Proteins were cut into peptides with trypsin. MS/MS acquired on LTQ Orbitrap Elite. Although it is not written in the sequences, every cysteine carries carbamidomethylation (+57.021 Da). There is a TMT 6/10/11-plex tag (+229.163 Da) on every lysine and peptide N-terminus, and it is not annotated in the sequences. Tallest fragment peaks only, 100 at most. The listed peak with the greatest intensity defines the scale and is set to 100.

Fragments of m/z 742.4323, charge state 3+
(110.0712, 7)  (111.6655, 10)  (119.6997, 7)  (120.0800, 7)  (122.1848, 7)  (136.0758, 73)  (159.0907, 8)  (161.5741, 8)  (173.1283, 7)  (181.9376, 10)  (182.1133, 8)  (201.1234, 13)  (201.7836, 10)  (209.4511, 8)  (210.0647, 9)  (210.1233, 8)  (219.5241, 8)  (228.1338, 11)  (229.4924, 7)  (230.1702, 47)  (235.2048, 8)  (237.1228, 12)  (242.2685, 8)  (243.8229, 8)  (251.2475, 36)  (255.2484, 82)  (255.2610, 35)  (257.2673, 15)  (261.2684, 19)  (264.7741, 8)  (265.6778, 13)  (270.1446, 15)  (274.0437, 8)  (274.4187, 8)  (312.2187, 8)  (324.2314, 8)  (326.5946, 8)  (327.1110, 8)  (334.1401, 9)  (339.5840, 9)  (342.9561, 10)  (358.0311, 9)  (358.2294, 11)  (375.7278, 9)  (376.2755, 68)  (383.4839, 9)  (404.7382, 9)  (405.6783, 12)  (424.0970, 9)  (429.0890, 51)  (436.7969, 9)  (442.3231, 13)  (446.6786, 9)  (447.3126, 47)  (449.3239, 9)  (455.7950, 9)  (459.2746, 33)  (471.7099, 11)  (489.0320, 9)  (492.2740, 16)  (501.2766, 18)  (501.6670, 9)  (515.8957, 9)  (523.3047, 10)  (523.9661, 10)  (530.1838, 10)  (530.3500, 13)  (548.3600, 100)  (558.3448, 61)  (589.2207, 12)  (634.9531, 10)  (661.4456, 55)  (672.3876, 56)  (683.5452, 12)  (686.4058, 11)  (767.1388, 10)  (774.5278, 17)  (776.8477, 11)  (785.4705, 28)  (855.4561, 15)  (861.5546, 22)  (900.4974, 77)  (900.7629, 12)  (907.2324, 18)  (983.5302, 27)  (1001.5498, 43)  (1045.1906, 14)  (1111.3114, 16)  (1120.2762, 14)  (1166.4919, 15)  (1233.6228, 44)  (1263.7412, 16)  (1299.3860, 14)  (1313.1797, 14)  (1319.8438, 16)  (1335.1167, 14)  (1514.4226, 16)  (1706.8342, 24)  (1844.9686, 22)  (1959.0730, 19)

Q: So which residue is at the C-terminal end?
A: Lysine, K.

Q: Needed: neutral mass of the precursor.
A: 2224.275 Da, i.e. (m/z − 1.00728) × 3.

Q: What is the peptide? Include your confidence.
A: QTVNLDTYSLSLLTAK
Reliability: almost certain

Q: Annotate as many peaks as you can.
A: imm(Y) at 136.08; int. TV-28 at 173.13; int. TV at 201.12; int. NL at 228.13; tag ion at 230.17; y3-18^2+ at 265.68; b1 at 358.23; y1 at 376.28; y2 at 447.31; b2 at 459.27; a3 at 530.35; y3 at 548.36; b3 at 558.34; y4 at 661.45; b4 at 672.39; y5 at 774.53; b5 at 785.47; y6 at 861.55; b6 at 900.50; b7-18 at 983.53; b7 at 1001.55; b9-18 at 1233.62

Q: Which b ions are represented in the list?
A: b1, b2, b3, b4, b5, b6 and b7.

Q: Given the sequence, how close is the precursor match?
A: Taking 742.4313 as the calculated m/z, the error equals +1.4 ppm.

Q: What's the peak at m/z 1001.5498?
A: Assignment for m/z 1001.5498: b7, i.e. the first 7 residues (QTVNLDT), charge 1+.